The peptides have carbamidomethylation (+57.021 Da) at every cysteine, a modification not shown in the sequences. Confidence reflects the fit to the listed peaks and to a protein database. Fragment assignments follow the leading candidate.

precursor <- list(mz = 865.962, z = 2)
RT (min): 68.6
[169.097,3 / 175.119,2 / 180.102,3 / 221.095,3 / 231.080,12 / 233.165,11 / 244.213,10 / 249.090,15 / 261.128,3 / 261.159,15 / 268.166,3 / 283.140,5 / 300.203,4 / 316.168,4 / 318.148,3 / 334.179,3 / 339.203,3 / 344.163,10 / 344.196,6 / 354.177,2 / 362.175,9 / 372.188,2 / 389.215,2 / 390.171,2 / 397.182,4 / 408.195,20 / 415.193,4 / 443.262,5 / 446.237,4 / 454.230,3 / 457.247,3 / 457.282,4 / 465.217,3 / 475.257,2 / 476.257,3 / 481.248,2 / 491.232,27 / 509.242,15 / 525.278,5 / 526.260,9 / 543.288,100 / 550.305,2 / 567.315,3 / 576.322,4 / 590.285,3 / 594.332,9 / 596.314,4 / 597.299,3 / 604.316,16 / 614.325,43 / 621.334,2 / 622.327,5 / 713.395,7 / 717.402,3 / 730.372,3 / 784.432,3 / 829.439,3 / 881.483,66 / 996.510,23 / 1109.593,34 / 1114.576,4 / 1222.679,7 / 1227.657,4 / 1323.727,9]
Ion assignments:
169.10: int PA
221.10: int M[Oxidation]T-CO
231.08: int M[Oxidation]T-H2O
233.17: a2
249.09: int M[Oxidation]T
261.13: int LM[Oxidation]
261.16: b2
268.17: int PAV
283.14: int PGQ
339.20: int PAVA
344.16: int LM[Oxidation]T-H2O
344.20: b3-CH4SO
354.18: int APGQ
362.18: int LM[Oxidation]T
372.19: y3-NH3
389.22: y3
397.18: int PGQN
408.20: b3
446.24: y4
475.26: int LM[Oxidation]TI
481.25: a4
491.23: b4-H2O
509.24: b4
526.26: y5-NH3
543.29: y5
594.33: a5
597.30: y6-NH3
604.32: b5-H2O
614.33: y6
622.33: b5
713.40: y7
717.40: b6-H2O
784.43: y8
881.48: y9
996.51: y10
1109.59: y11
1222.68: y12
1323.73: y13
ID: FLM[Oxidation]TILDPAVAPGQNK
How sure: 0.99
Matched intensity: 85%
Bonds covered: 12 of 15
Taxon: Entamoeba histolytica

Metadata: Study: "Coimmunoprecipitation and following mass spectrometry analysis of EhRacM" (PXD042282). The biological material was derived from Entamoeba histolytica HM-1:IMSS. Proteolysis was carried out with trypsin. Analysis was carried out on Orbitrap Fusion Lumos.